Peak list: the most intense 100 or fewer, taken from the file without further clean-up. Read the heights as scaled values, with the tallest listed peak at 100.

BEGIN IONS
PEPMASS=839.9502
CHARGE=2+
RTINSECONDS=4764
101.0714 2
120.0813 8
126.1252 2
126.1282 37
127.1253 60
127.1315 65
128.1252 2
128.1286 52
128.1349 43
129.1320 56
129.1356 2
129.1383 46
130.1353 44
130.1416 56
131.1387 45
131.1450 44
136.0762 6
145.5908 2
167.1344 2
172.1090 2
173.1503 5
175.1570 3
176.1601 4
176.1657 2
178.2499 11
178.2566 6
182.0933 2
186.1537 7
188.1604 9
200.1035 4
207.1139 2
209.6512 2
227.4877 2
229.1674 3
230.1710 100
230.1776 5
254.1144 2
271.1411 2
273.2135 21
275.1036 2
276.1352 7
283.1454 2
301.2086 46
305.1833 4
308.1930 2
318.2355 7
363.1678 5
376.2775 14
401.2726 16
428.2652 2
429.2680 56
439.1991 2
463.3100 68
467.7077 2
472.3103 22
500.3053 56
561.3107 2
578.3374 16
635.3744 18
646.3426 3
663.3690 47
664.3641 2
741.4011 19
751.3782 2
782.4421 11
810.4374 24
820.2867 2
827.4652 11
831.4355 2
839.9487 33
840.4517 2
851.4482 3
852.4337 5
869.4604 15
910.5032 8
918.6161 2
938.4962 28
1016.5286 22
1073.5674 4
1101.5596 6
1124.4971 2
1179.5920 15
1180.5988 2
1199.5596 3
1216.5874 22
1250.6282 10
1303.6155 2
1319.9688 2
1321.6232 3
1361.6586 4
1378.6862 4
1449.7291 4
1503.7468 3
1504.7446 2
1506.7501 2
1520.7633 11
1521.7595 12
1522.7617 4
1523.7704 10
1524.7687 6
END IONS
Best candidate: (+229.16)-AQAYFQYDSK(+229.16)
Reliability: confident
Modifications: a TMT 6/10/11-plex tag on the N-terminus and a TMT 6/10/11-plex tag on K10; Formula: C72[13C]8H117N15[15N]2O22; Calculated mass: 1677.8768 Da; Cleavages seen: 9 of 9; Protein match: Pyruvate:ferredoxin oxidoreductase (Dhaf_0054, B8FY18); Organism: Desulfitobacterium hafniense; Observed mass: 1677.886 Da
Peak identities:
* 101.0714 = Q immonium
* 120.0813 = F immonium
* 126.1252 = reporter
* 126.1282 = reporter
* 127.1253 = reporter
* 127.1315 = reporter
* 128.1252 = reporter
* 128.1286 = reporter
* 128.1349 = reporter
* 129.1320 = reporter
* 129.1356 = reporter
* 129.1383 = reporter
* 130.1353 = reporter
* 130.1416 = reporter
* 131.1387 = reporter
* 131.1450 = reporter
* 136.0762 = Y immonium
* 172.1090 = internal QA-CO
* 200.1035 = internal QA
* 230.1710 = cleaved tag
* 273.2135 = a1
* 276.1352 = internal FQ
* 301.2086 = b1
* 363.1678 = internal QAY
* 376.2775 = y1
* 401.2726 = a2
* 429.2680 = b2
* 439.1991 = internal YFQ
* 463.3100 = y2
* 472.3103 = a3
* 500.3053 = b3
* 561.3107 = y3-NH3
* 578.3374 = y3
* 635.3744 = a4
* 646.3426 = b4-NH3
* 663.3690 = b4
* 741.4011 = y4
* 782.4421 = a5
* 810.4374 = b5
* 831.4355 = precursor-NH3²⁺
* 839.9487 = precursor²⁺
* 840.4517 = precursor²⁺+i
* 851.4482 = y5-H2O
* 852.4337 = y5-NH3
* 869.4604 = y5
* 910.5032 = a6
* 938.4962 = b6
* 1016.5286 = y6
* 1073.5674 = a7
* 1101.5596 = b7
* 1179.5920 = y7
* 1180.5988 = y7+i
* 1199.5596 = b8-NH3
* 1216.5874 = b8
* 1250.6282 = y8
* 1303.6155 = b9
* 1361.6586 = y9-NH3
* 1378.6862 = y9

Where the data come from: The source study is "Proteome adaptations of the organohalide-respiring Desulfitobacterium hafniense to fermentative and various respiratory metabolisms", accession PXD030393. The sample was prepared from Desulfitobacterium hafniense DCB-2. Sample conditions: strain: DCB-2; material: cells; extract: OFF-Gel peptide fraction; fraction: 05. The proteins underwent trypsin digestion. The peptide ions were fragmented by HCD; the mass spectrometer was Orbitrap Fusion Lumos.